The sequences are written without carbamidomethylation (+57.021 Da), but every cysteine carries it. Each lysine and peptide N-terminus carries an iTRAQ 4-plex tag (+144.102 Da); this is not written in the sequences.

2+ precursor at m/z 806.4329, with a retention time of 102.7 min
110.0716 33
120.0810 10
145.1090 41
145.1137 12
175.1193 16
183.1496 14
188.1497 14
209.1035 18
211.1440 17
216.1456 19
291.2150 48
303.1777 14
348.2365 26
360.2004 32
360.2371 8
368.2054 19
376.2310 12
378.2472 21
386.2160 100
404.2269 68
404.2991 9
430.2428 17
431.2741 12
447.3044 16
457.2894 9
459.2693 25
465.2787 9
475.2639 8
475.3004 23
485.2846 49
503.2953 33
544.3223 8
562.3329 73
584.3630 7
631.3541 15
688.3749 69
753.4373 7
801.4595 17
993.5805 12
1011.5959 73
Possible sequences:
1) ASTVPIIGS[+79.9663]PSSK: firm, 99%
Monoisotopic mass: 1610.8524 Da; Precursor mass error: -0.7 ppm; Intensity explained: 72%; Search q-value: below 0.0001; From protein: Protein FAM13A (Fam13a, Q8BGI4); Location: 518-530; Protein's organism: Mus musculus; Residues whose order the peaks leave open: P5-S9
Matched peaks:
- 145.1090: tag ion
- 183.1496: int PI-CO
- 188.1497: a1
- 211.1440: int PI
- 216.1456: b1
- 291.2150: y1
- 303.1777: b2
- 360.2371: y2-H2O
- 376.2310: a3
- 378.2472: y2
- 386.2160: b3-H2O
- 404.2269: b3
- 465.2787: y3
- 475.3004: a4
- 485.2846: b4-H2O
- 503.2953: b4
- 544.3223: y4-H2O
- 562.3329: y4
- 631.3541: y5-H3PO4
- 688.3749: y6-H3PO4
- 801.4595: y7-H3PO4
- 1011.5959: y9-H3PO4

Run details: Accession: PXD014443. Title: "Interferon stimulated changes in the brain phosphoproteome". Material from Mus musculus was analysed. Protein cleavage by trypsin. Note that the instrument was Q Exactive.